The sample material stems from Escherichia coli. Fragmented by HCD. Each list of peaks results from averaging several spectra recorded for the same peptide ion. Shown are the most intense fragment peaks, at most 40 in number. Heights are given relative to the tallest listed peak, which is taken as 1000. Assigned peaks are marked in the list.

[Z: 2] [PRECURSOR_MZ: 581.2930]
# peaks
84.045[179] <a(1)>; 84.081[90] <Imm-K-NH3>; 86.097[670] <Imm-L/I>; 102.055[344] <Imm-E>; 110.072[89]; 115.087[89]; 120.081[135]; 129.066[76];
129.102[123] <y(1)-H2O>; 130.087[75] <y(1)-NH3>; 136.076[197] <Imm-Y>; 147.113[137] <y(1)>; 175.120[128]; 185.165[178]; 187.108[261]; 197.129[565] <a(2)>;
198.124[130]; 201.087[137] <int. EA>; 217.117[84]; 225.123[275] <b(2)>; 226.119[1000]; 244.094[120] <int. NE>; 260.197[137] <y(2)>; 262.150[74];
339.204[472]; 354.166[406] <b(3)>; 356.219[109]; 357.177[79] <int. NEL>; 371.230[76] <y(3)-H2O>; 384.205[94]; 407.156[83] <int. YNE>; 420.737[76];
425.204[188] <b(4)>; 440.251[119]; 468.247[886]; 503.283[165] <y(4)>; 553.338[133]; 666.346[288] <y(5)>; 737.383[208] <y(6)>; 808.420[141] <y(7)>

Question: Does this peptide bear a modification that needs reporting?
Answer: The answer is yes: cyclisation to pyroglutamate on E1.

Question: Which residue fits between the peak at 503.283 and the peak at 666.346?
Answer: gap=163.063; residue=tyrosine (Y); residue mass=163.063

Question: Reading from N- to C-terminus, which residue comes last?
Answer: Lysine, i.e. K.

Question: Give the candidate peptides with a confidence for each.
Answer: E[-18.0106]IEAAYNELK (confidence 0.99)

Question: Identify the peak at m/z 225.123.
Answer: m/z 225.123 is assigned as b(2), that is, the first 2 residues (EI), charge 1+.

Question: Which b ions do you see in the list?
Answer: b2, b3 and b4.

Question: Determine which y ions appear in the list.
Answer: y1, y2, y4, y5, y6 and y7.

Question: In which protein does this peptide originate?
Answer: Spermidine/putrescine-binding periplasmic protein (potD, P0AFK9), residues 191 to 200.